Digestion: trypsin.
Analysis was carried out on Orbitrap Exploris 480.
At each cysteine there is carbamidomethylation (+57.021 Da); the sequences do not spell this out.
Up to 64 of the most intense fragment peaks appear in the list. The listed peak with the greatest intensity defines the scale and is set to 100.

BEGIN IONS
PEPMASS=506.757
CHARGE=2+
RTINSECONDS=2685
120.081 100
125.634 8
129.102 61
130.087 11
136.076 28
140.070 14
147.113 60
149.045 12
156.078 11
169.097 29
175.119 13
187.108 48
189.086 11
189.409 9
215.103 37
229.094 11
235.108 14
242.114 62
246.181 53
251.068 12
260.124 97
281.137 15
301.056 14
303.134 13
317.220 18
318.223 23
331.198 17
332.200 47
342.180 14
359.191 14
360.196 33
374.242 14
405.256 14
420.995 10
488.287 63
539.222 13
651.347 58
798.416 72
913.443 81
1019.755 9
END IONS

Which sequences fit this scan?
1. VDFYNNLK | high

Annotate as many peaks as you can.
120.08 Imm-F, 129.10 y1-H2O, 130.09 y1-NH3, 136.08 Imm-Y, 147.11 y1, 187.11 a2, 215.10 b2, 229.09 internal NN, 342.18 internal NNL, 374.24 y3, 488.29 y4, 539.22 internal FYNN, 651.35 y5, 798.42 y6, 913.44 y7